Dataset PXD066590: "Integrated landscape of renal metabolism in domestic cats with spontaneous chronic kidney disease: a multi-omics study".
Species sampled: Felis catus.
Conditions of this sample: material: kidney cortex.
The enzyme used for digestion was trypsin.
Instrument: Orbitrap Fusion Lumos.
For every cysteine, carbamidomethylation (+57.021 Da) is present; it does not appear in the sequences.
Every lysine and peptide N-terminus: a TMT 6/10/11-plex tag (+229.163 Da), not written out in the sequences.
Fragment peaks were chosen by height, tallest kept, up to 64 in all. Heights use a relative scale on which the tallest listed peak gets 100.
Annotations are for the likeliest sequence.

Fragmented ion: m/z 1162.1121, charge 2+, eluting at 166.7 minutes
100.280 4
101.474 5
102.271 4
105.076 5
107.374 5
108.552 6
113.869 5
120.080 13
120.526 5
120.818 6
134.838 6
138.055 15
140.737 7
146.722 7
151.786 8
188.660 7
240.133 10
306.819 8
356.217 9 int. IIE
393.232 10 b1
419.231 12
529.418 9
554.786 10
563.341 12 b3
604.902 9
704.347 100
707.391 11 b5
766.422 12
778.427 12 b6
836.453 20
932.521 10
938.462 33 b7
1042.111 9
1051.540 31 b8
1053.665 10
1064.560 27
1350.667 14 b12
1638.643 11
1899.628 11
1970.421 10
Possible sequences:
- YAVGSACIGGGQGIAVIIESTA	high, 90%
PTMs: only the fixed ones; Backbone bonds with an ion: 7 of 21; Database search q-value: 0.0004; Protein match: Acetyl-CoA acyltransferase 2 (ACAA2, A0ABI7Y556); Residues: 376-397; Organism: Felis catus; Observed mass: 2322.210 Da